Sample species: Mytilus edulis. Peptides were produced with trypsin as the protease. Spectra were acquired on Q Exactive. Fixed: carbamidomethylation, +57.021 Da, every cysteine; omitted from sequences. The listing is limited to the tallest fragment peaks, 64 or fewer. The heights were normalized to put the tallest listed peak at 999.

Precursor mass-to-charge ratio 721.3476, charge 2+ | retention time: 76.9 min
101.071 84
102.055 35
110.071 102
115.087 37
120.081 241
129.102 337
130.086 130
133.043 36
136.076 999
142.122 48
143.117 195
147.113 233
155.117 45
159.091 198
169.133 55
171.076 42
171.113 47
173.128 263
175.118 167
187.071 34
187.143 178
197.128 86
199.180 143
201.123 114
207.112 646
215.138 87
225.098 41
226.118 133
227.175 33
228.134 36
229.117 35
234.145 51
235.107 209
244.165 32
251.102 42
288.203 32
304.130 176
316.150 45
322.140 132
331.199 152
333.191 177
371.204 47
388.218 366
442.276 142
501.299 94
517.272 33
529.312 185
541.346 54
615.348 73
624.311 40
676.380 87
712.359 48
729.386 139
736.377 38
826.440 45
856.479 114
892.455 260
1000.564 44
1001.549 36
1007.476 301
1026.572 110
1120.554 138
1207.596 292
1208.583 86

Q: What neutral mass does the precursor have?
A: That works out to 1440.681 Da: (m/z − 1.00728) × 2.

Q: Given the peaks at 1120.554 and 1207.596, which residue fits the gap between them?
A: The gap equals 87.042 and corresponds to serine (S), which has a residue mass of 87.032.

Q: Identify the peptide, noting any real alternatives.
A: AYSLDYNNLGPSK
Confidence in the match: almost certain, 99%
Lower-ranked matches: n/a

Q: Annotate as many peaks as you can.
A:
* 129.102 = y1-H2O
* 130.086 = y1-NH3
* 136.076 = imm(Y)
* 143.117 = internal LG-CO
* 147.113 = y1
* 171.113 = internal LG
* 173.128 = internal SL-CO
* 201.123 = internal SL
* 207.112 = a2
* 228.134 = internal NL
* 229.117 = internal LD
* 234.145 = y2
* 235.107 = b2
* 251.102 = internal YS
* 304.130 = b3-H2O
* 316.150 = internal SLD
* 322.140 = b3
* 331.199 = y3
* 388.218 = y4
* 501.299 = y5
* 615.348 = y6
* 712.359 = prec-H2O²⁺
* 729.386 = y7
* 892.455 = y8
* 1007.476 = y9
* 1120.554 = y10
* 1207.596 = y11